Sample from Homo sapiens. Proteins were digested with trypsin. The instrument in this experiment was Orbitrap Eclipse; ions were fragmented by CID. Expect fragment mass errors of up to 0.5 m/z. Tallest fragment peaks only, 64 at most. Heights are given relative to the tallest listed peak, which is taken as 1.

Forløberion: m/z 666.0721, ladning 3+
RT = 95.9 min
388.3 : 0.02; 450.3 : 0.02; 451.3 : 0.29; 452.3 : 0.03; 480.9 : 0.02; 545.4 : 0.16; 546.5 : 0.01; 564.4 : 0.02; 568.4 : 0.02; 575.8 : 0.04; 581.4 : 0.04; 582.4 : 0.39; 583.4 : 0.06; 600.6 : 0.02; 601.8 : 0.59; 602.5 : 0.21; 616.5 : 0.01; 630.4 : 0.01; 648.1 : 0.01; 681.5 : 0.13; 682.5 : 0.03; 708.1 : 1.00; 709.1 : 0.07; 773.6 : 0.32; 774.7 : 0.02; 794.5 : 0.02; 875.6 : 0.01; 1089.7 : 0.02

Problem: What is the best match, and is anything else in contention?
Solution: [+304.2071]-ITVNEVELLVMK[+304.2071]
Posterior probability: 99%

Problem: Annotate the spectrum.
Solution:
451.3  y1 +K[+304.2071]
582.4  y2 +M
681.5  y3 +V
794.5  y4 +L
568.4  y7^2+ +VEL
480.9  b6^2+
1089.7  b7 +E
545.4  b7^2+
601.8  b8^2+ +L
708.1  b10^2+ +LV
773.6  b11^2+ +M
564.4  y2-H2O
452.3  y1 isotope
583.4  y2 isotope
682.5  y3 isotope

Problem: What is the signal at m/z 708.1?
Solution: The peak at m/z 708.1 is b10^2+: the first 10 residues (ITVNEVELLV), charge 2+.

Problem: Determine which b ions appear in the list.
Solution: b6, b7, b8, b10 and b11.

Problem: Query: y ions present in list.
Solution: y1, y2, y3, y4 and y7.